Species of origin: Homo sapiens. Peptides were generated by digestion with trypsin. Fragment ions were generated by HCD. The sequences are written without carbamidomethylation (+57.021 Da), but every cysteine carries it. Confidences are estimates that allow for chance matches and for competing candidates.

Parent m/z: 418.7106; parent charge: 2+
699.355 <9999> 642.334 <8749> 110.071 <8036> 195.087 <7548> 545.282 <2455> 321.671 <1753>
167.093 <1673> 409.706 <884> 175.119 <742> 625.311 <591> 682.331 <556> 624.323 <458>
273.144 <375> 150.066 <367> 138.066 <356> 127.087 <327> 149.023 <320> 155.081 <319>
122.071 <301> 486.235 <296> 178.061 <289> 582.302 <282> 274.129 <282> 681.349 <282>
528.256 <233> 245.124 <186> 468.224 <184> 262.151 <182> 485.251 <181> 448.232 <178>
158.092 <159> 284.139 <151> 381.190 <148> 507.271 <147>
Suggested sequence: HGPPWSR
Reliability: high
Modified residues: none | Elemental formula: C38H53N13O9 | Mass error: -2.7 ppm | Intensity explained: 95% | Backbone bonds with an ion: 6 of 6 | Organism: Homo sapiens
What each peak is: 699.355 = y6 | 642.334 = y5 | 110.071 = imm. H | 195.087 = b2 | 545.282 = y4 | 321.671 = y5++ | 167.093 = a2 | 409.706 = parent-H2O++ | 175.119 = y1 | 625.311 = y5-NH3 | 682.331 = y6-NH3 | 624.323 = y5-H2O | 273.144 = y4++ | 127.087 = int GP-CO | 155.081 = int GP | 274.129 = b3-H2O | 681.349 = y6-H2O | 528.256 = y4-NH3 | 245.124 = y2-NH3 | 468.224 = int PPWS | 262.151 = y2 | 448.232 = y3 | 158.092 = y1-NH3 | 284.139 = int PW | 381.190 = int PPW